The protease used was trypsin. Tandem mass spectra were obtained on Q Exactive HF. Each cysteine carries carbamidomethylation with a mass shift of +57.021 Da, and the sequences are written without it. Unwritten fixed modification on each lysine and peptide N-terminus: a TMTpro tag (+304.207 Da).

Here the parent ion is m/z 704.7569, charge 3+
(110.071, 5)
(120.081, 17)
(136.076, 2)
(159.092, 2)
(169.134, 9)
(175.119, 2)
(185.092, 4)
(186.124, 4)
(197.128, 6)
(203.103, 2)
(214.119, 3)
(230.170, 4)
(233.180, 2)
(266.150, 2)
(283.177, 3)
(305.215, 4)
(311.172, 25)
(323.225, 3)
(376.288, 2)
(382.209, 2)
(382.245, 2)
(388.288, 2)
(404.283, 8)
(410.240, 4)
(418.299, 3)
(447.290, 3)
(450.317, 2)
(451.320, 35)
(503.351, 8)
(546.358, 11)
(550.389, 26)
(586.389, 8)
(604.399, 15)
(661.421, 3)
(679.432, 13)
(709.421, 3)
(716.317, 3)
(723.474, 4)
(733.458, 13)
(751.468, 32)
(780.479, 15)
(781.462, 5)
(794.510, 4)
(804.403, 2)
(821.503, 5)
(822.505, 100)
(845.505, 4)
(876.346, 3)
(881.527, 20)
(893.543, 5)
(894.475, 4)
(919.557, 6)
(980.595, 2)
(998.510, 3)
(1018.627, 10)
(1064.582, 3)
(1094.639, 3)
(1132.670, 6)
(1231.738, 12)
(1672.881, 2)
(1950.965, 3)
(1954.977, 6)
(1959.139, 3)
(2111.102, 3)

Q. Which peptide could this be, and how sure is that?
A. VVTFAPVNVTTEVK (very high)

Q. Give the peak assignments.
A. y1 451.320; y2 550.389; y3 679.432; y4 780.479; y5 881.527; y6 980.595; y7 1094.639; b1 404.283; b2 503.351; b3 604.399; b4 751.468; b5 822.505; b6 919.557; b7 1018.627; b8 1132.670; b9 1231.738; y3-H2O 661.421; b3-H2O 586.389; b4-H2O 733.458; a1 376.288; a4 723.474; a5 794.510; int. PV-CO 169.134; int. TT-H2O 185.092; int. VN-CO 186.124; int. PV 197.128; int. TT 203.103; int. VN 214.119; int. PVN 311.172; int. APVN 382.209; int. PVNV 410.240; imm. F 120.081; cleaved tag 305.215

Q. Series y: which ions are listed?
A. y1, y2, y3, y4, y5, y6 and y7.